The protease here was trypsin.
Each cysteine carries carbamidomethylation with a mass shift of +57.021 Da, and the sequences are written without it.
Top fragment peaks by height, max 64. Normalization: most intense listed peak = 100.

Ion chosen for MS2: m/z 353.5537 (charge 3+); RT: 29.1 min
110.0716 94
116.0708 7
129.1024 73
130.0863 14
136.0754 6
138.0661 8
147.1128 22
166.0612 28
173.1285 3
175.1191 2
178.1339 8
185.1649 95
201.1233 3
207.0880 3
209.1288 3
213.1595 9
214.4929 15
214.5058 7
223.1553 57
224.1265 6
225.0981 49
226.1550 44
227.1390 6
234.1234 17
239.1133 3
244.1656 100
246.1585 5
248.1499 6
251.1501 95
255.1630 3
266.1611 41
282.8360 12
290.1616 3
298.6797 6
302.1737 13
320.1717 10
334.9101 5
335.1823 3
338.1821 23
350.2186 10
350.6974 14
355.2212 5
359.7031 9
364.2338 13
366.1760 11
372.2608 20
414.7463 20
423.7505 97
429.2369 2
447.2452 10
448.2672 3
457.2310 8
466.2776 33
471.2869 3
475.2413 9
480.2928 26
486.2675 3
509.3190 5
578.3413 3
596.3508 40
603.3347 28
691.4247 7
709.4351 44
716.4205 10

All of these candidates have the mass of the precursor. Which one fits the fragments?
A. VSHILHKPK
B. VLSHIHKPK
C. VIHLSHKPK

Option: C; peptide: VIHLSHKPK. b and y ion matches: 6 for A, 8 for B and 13 for C.

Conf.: 0.99
Labelled peaks:
- y1, 147.11
- y2, 244.17
- y3, 372.26
- y4, 509.32
- y4++, 255.16
- y5, 596.35
- y5++, 298.68
- y6, 709.44
- y6++, 355.22
- y7++, 423.75
- y7+++, 282.84
- y8++, 480.29
- b2, 213.16
- b3, 350.22
- y1-H2O, 129.10
- y1-NH3, 130.09
- y2-H2O, 226.16
- y2-NH3, 227.14
- y5-H2O, 578.34
- y6-H2O, 691.42
- y7-H2O++, 414.75
- y8-H2O++, 471.29
- a2, 185.16
- internal-LS-CO, 173.13
- internal-LS, 201.12
- internal-SH-H2O, 207.09
- internal-IH-CO, 223.16
- internal-SH, 225.10
- internal-IH, 251.15
- internal-HK, 266.16
- internal-HLS-H2O, 320.17
- internal-HLS, 338.18
- internal-IHL, 364.23
- internal-LSHK, 466.28
- internal-HLSH, 475.24
- imm(H), 110.07